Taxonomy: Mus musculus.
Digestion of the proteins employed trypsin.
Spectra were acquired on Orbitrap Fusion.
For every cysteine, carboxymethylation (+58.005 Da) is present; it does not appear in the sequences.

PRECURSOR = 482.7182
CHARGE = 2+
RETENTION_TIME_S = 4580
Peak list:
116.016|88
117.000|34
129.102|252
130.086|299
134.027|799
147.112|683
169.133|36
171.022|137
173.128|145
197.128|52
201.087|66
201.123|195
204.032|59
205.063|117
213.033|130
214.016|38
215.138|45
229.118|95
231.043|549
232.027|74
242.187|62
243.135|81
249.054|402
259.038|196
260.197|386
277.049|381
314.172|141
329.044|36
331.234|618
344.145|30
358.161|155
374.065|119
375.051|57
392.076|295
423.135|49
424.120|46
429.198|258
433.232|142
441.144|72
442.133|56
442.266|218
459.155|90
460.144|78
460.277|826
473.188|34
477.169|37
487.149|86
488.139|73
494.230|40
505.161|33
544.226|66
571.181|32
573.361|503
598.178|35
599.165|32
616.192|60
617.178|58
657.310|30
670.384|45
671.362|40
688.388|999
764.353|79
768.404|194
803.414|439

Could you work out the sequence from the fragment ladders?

The 2+ precursor at m/z 482.7182 corresponds to a neutral mass of 963.422 Da.

Reading the y ions from the C-terminus, with water plus a proton (19.018) as the start:
y1 147.112: +128.094 = K
y2 260.197: +113.085 = L/I
y3 331.234: +71.037 = A
y4 460.277: +129.043 = E
y5 573.361: +113.084 = L/I
y6 688.388: +115.027 = D
y7 803.414: +115.026 = D
Last y ion to MH+: 161.02 = C(+58.01)

The b-ion series, read from the N-terminus, with a start of 1.007 (one proton):
b2 277.049: +276.042 = a mass that would fit C(+58.01) + D
b3 392.076: +115.027 = D
b4 505.161: +113.085 = L/I

Result: CDDLEALK, 963.422 Da (calculated). The mass differences alone cannot distinguish L from I.

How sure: 99%
Explained peaks: y1-H2O+ (129.102), y1-NH3+ (130.086), a1+ (134.027), y1+ (147.112), int. EA (201.087), int. DL-CO (201.123), int. LE-CO (215.138), int. DL (229.118), y2-H2O+ (242.187), int. LE (243.135), a2+ (249.054), b2-H2O+ (259.038), y2+ (260.197), b2+ (277.049), int. LEA (314.172), y3+ (331.234), int. DDL (344.145), int. DLE (358.161), b3-H2O+ (374.065), b3+ (392.076), int. DLEA (429.198), y4-H2O+ (442.266), y4+ (460.277), int. DDLE (473.188), a4+ (477.169), b4-H2O+ (487.149), b4+ (505.161), y5+ (573.361), b5-H2O+ (616.192), y6-NH3+ (671.362), y6+ (688.388), y7+ (803.414)